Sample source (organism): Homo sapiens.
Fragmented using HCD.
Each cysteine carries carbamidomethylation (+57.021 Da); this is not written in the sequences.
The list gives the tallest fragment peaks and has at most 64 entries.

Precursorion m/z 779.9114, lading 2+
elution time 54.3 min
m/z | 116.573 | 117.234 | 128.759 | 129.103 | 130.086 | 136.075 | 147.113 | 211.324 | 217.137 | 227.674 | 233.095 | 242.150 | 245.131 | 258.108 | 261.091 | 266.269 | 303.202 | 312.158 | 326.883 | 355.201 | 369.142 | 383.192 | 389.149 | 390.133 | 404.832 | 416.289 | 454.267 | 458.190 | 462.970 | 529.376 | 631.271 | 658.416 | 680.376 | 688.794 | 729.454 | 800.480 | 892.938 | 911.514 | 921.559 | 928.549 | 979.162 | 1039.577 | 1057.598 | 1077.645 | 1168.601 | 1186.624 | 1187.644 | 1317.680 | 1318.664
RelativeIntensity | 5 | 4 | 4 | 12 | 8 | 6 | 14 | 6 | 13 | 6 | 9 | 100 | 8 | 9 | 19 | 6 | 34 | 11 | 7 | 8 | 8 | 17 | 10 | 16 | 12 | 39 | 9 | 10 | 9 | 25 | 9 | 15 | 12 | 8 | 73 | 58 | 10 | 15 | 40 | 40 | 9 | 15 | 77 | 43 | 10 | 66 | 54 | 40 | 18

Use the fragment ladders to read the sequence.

A neutral mass of 1557.808 Da follows from the precursor at m/z 779.9114 with charge 2+.

In the y series, reading runs from the C-terminus and begins at water plus a proton (19.018):
y1 147.113: +128.095 = K
y(n) 303.202: +156.089 = a gap consistent with R, or G + V
y(n) 416.289: +113.087 = L/I
y(n) 529.376: +113.087 = L/I
y(n) 658.416: +129.040 = E
y(n) 729.454: +71.038 = A
y(n) 800.480: +71.026 = A
y(n) 928.549: +128.069 = Q
y(n) 1057.598: +129.049 = E
y(n) 1186.624: +129.026 = E
y(n) 1317.680: +131.056 = M
Step from the last y ion to MH+: 241.14 = a gap consistent with L/I + Q

b ladder (N-terminus first), start = proton (1.007):
b(n) 242.150: +241.143 = a gap consistent with L/I + Q
b(n) 631.271: +389.121 = a gap of unknown composition

Result: (241.143 Da)MEEQAAELL(156.089 Da)K, incomplete where a mass is shown. Mass does not tell L from I, so L stands for either.

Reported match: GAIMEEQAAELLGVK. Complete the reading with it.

- GAI: calculated 241.143, observed 241.143
- GV: calculated 156.090, observed 156.089
Its calculated mass is 1557.807 Da, and the precursor gives 1557.808.

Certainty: 0.99
Fragment matches:
y1+ 147.11
y3+ 303.20
y4+ 416.29
y5+ 529.38
y6+ 658.42
y7+ 729.45
y8+ 800.48
y9+ 928.55
y10+ 1057.60
y11+ 1186.62
y12+ 1317.68
b3+ 242.15
b6+ 631.27
y1-H2O+ 129.10
y1-NH3+ 130.09
y9-NH3+ 911.51
y10-H2O+ 1039.58
y11-H2O+ 1168.60
int(IM-CO) 217.14
int(ME-CO) 233.10
int(IM) 245.13
int(EQ) 258.11
int(ME) 261.09
int(MEE) 390.13
int(EEQA) 458.19